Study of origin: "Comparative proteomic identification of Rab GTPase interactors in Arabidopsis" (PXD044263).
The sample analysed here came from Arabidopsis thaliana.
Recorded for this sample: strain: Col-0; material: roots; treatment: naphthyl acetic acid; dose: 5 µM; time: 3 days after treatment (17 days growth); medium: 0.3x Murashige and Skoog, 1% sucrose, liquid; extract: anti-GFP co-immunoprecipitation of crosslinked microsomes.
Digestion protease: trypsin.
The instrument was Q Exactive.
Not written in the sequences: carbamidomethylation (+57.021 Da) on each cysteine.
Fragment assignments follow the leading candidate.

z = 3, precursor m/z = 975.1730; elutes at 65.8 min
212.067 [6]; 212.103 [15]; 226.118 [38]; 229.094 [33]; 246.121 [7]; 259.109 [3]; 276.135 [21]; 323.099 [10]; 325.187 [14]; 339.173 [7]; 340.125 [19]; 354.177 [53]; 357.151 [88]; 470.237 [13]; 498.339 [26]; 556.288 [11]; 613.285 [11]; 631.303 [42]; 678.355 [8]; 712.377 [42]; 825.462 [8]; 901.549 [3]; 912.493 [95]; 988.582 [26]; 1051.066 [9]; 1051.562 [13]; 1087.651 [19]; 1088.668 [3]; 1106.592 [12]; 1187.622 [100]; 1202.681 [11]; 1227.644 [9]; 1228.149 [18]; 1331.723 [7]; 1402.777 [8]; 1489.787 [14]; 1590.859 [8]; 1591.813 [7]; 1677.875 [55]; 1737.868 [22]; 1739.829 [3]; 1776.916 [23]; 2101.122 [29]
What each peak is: 498.339 [y4], 901.549 [y8], 988.582 [y9 +S], 1087.651 [y10 +V], 1202.681 [y11 +D], 1331.723 [y12 +E], 1402.777 [y13 +A], 1489.787 [y14 +S], 1590.859 [y15 +T], 1677.875 [y16 +S], 1776.916 [y17 +V], 2101.122 [y20 +PNI], 1051.066 [y20(2+)], 1227.644 [y23(2+) +PQQ], 229.094 [b2 +NN], 357.151 [b3 +Q], 470.237 [b4 +L], 1106.592 [y21-17(2+)], 212.067 [b2-17], 340.125 [b3-17], 212.103 [internal PN], 226.118 [internal PQ], 325.187 [internal PNI], 354.177 [internal PQQ], 678.355 [internal PQQPNI], 1051.562 [y20(2+) M+1], 1228.149 [y23(2+) M+1]
Top candidate: NNQLPQQPNIVSTSAEDVSSSTKPLIR
How sure: very strong, 99%
Close rivals: none close
Elemental formula: C123H207N37O45 | Calculated monoisotopic mass: 2922.5047 Da | Precursor error: -2.6 ppm | Cleavages seen: 15 of 26 | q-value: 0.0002 | Residues whose order the peaks leave open: P5-Q7, P8-I10, S20-K23, P24-R27